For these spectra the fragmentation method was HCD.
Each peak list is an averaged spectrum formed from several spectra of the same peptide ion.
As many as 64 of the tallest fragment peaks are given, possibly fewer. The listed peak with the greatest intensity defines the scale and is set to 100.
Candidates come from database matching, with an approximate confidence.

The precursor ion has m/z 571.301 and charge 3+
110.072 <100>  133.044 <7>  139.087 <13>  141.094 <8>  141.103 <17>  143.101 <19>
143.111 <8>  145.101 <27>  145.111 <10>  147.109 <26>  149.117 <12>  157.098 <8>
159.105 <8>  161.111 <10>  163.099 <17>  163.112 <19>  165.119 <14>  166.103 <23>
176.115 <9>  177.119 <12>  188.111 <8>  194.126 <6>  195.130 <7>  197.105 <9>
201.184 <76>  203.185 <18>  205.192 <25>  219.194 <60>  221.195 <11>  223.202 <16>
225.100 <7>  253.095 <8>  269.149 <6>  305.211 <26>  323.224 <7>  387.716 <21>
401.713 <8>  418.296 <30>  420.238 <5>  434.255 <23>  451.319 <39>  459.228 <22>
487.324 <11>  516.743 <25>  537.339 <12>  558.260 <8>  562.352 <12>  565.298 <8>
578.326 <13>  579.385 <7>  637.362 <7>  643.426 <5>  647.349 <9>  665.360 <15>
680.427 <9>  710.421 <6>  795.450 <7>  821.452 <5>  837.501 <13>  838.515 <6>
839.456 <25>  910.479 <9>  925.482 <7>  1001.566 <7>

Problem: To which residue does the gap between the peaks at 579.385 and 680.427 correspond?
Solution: With a residue mass of 101.048, threonine (T) matches the gap of 101.042.

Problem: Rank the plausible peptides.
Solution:
#1 (+304.21)-LC(+57.02)SHDDTQK(+304.21) [99%]

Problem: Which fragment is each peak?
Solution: 110.072 (imm. H) | 451.319 (y1) | 418.296 (b1) | 305.211 (intact tag) | 516.743 (b6^2+) | 459.228 (b5^2+) | 665.360 (b3) | 578.326 (b2) | 562.352 (y2-NH3) | 910.479 (y5) | 647.349 (b3-H2O) | 680.427 (y3) | 558.260 (b7-H2O^2+) | 565.298 (prec-H2O^3+) | 401.713 (b4^2+) | 795.450 (y4) | 579.385 (y2) | 637.362 (a3) | 133.044 (imm. C(cam))